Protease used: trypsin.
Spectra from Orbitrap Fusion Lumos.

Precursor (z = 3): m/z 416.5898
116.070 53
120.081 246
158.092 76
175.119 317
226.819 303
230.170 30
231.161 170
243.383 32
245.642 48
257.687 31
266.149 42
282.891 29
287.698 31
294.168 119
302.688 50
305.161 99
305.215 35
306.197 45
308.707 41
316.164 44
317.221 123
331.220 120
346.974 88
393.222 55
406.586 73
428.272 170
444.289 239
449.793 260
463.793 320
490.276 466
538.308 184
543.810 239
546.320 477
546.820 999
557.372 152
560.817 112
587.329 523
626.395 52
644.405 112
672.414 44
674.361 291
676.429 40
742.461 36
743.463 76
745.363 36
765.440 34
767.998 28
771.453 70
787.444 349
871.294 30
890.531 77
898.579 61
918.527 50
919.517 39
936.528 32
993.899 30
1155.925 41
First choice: [TMTpro]-RLSPPAFR (high)
PTMs: a TMTpro tag on the N-terminus
Theoretical neutral mass: 1246.7471 Da
Precursor error: +0.4 ppm
Share of listed intensity explained: 47%
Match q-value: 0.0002
Residues whose order the peaks leave open: none
Interpreted peaks: 175.12 is y1, 393.22 is y3, 490.28 is y4, 245.64 is y4 2+, 587.33 is y5, 294.17 is y5 2+, 674.36 is y6, 787.44 is y7, 231.16 is b1 2+, 331.22 is b3 2+, 428.27 is b5 2+, 463.79 is b6 2+, 158.09 is y1-NH3, 305.16 is y2-NH3, 557.37 is b2-NH3, 644.41 is b3-NH3, 266.15 is internal PPA, 316.16 is internal PAF, 120.08 is F immonium, 305.22 is cleaved tag